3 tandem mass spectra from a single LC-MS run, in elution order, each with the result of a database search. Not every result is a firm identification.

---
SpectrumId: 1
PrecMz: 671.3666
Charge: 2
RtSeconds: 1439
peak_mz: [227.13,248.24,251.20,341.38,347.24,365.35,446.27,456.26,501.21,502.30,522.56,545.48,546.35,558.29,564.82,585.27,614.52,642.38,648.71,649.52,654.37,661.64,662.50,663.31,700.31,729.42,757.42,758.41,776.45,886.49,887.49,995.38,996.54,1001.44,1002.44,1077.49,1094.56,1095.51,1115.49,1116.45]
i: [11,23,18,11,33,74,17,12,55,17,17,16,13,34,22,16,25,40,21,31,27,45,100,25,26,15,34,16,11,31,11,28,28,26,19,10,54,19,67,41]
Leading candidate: IDGVLSGDPLDLK [very low, 25%]
Ion assignments:
precursor-18(2+): 662.50
b7: 642.38
y7: 757.42
y6: 700.31
y7+i: 758.41
b6 or y5: 585.27
a8: 729.42

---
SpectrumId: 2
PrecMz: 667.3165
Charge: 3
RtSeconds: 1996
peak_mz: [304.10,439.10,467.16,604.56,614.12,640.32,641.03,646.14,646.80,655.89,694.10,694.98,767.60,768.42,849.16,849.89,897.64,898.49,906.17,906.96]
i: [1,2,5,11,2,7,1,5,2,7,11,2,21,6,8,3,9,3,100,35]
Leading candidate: [+42.0106]-M[+15.9949]NYM[+15.9949]PGTASLIEDIDKK [fairly high, 90%]
Chemical formula: C85H138N20O31S2
Theoretical neutral mass: 1998.9278 Da
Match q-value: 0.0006
Order not fixed by the main ion series: P5-K17
Ion assignments:
y16(2+): 906.17
y14(2+): 767.60
y16(3+): 604.56
y13(2+): 694.10
y15(2+): 849.16
b3: 467.16
b4: 614.12
b2: 304.10

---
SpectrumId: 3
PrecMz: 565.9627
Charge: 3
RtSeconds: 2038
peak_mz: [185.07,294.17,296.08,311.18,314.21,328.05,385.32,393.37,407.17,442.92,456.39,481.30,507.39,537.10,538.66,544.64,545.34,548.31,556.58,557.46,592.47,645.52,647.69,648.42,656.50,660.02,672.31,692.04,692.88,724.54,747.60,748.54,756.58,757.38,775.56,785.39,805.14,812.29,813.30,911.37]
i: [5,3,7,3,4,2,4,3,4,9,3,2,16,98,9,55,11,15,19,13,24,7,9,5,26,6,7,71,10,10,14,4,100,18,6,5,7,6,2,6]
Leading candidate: SPEAQAVEVLQHLM[+15.9949]K [high, 99%]
Chemical formula: C73H122N20O24S
Theoretical neutral mass: 1694.8662 Da
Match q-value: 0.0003
Organism: Xenopus laevis
Order not fixed by the main ion series: none
Ion assignments:
y13(2+): 756.58
y14(3+): 537.10
y12(2+): 692.04
y4: 544.64
y11(2+): 656.50
y10(2+): 592.47
y9(2+): 556.58
y8(2+): 507.39
y13-18(2+): 747.60
y7(2+): 442.92
b3-18: 296.08
y14(2+): 805.14
b12(2+): 645.52
y5: 672.31
b9: 911.37
b8: 812.29
b14(2+): 775.56
y6: 785.39
b2: 185.07
b3: 314.21
y3: 407.17
b4: 385.32
b9(2+): 456.39
y6(2+): 393.37
y2: 294.17
b8+i: 813.30

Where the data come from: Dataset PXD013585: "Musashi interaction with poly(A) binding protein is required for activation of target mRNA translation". The sample was taken from Xenopus laevis. Digestion: trypsin. Spectra from LTQ Orbitrap Velos. Fragment m/z values are accurate only to about 0.5.